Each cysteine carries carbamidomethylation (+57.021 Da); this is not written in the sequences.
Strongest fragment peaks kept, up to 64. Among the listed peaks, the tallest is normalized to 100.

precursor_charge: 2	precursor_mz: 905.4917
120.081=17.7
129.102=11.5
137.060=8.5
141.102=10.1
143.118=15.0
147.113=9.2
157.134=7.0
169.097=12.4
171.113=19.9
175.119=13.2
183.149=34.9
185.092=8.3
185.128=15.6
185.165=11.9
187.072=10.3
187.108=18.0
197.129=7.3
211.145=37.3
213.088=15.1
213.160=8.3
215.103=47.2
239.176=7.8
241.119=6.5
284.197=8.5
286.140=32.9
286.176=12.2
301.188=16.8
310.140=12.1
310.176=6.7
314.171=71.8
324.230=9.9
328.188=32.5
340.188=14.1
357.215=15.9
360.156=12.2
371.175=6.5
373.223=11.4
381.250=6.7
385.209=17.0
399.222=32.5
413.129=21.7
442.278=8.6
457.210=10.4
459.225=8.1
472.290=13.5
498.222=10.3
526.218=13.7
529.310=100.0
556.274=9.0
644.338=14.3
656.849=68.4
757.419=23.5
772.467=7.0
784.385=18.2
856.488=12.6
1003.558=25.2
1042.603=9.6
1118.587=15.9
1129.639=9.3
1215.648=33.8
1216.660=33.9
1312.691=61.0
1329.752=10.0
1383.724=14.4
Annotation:
Imm-F: 120.081
AP-CO internal: 141.102
IG-CO internal: 143.118
IA-CO internal: 157.134
AP internal: 169.097
IG internal: 171.113
y(1): 175.119
PI-CO internal: 183.149
SP internal: 185.092
IA internal: 185.128
VI-CO internal: 185.165
a(2): 187.108
PI internal: 211.145
PD internal: 213.088
VI internal: 213.160
b(2): 215.103
VIA internal: 284.197
a(3): 286.176
PPD internal: 310.140
b(3): 314.171
DVI internal: 328.188
PDF internal: 360.156
VIAP internal: 381.250
DVIA internal: 399.222
y(4): 442.278
PPDF internal: 457.210
PDFV internal: 459.225
y(5): 529.310
PPDFV internal: 556.274
y(6): 644.338
y(12)(2+): 656.849
y(7): 757.419
y(8): 856.488
y(9): 1003.558
y(10): 1118.587
y(11): 1215.648
y(11) M+1: 1216.660
y(12): 1312.691
y(13): 1383.724
ID: VDVIAPPDFVLDSPIGR (confident)
Theoretical neutral mass: 1808.9672 Da; Cleavages seen: 13 of 16; Taxon: Homo sapiens

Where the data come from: The analysed material came from Homo sapiens. Conditions of this sample: material: primary macrophages; treatment: uninfected; time: 6 h; extract: phosphopeptide enrichment (iron affinity); method: Q Exactive positive DDA top10 HCD, 110 min gradient. Tandem mass spectra were obtained by HCD.